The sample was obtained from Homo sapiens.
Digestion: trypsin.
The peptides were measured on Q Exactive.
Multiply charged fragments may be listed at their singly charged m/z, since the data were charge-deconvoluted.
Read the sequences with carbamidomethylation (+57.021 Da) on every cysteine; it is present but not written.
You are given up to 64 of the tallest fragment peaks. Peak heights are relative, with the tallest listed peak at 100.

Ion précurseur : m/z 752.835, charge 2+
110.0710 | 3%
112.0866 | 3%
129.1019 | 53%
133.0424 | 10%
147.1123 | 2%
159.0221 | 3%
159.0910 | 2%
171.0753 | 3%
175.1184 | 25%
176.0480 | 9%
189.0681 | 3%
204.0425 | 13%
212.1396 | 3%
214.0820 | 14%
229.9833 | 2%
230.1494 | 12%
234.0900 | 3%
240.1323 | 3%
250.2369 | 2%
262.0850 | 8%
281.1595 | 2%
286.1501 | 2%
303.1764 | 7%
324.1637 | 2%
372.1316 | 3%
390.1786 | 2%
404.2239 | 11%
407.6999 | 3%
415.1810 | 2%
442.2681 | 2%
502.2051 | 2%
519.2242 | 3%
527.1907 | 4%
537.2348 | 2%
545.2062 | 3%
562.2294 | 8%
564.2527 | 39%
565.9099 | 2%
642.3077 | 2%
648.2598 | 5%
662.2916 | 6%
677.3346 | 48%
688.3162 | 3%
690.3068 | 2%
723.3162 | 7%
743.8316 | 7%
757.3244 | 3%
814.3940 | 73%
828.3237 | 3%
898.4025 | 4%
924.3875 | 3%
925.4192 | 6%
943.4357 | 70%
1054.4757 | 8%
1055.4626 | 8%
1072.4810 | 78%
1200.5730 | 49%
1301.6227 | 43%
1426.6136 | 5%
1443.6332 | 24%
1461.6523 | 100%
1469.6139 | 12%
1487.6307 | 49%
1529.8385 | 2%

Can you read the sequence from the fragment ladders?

The 2+ precursor ion, m/z 752.835, has neutral mass 1503.655 Da.

y ions in order from the C-terminus, measured from water plus a proton (19.018):
y1 175.1184: +156.1006 = R
y2 303.1764: +128.0580 = Q
y3 404.2239: +101.0475 = T
y4 564.2527: +160.0288 = C(+57.02)
y5 677.3346: +113.0819 = L/I
y6 814.3940: +137.0594 = H
y7 943.4357: +129.0417 = E
y8 1072.4810: +129.0453 = E
y9 1200.5730: +128.0920 = K
y10 1301.6227: +101.0497 = T
From the last y ion up to MH+: 203.04 = C(+57.02) with the terminal +43.01

Start at 1.007 (a proton) and follow the b series from the N-terminus:
b1 204.0425: +203.0352 = C(+57.02) with the terminal +43.01
b? 562.2294: +358.1869 = a gap that this step does not resolve
b? 828.3237: +266.0943 = a gap that fits E + H (order open)

The matched peptide is (+43.01)-CTKEEHLCTQR, calculated mass 1503.656 Da. The masses do not tell L from I, so that choice is not read from the ladders.

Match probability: 90%
Ion assignments:
y1: 175.12
y2: 303.18
y3: 404.22
y4: 564.25
y5: 677.33
y6: 814.39
y6 2+: 407.70
y7: 943.44
y8: 1072.48
y9: 1200.57
y10: 1301.62
b1: 204.04
b4: 562.23
b6: 828.32
y2-NH3: 286.15
y7-H2O: 925.42
y8-H2O: 1054.48
y8-NH3: 1055.46
y10-H2O 2+: 642.31
b4-NH3: 545.21
b7-NH3: 924.39
a1: 176.05
prec-H2O 2+: 743.83
int(TK-H2O): 212.14
int(TK): 230.15
int(CT-CO): 234.09
int(CT): 262.09
Imm-H: 110.07
Imm-R-NH3: 112.09
Imm-C(cam): 133.04